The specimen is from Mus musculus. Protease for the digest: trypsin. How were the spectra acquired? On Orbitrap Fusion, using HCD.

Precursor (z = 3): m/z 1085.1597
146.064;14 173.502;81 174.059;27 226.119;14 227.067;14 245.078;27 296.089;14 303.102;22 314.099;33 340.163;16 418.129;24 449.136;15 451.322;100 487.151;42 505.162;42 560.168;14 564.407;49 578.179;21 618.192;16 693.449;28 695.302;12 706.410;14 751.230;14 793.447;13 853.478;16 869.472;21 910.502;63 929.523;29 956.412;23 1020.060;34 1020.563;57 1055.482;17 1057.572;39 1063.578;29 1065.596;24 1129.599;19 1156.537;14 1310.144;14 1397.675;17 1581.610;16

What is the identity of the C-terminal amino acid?
Residue: lysine (K).

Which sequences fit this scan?
* (ac)-MEDSMDMDMSPLRPQNYLFGC(cam)ELK(tmtpro), probability 99%

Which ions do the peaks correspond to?
451.322 → y1
564.407 → y2
693.449 → y3
853.478 → y4
910.502 → y5
1057.572 → y6
1020.060 → y14^2+
1063.578 → y15^2+
174.059 → b1
303.102 → b2
418.129 → b3
505.162 → b4
751.230 → b6
1581.610 → b13
487.151 → b4-18
618.192 → b5-18
146.064 → a1
226.119 → int. PQ
227.067 → int. ED-18
245.078 → int. ED
340.163 → int. PQN
449.136 → int. DSMD
1020.563 → y14^2+ isotope

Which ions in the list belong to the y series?
y1, y2, y3, y4, y5, y6, y14 and y15.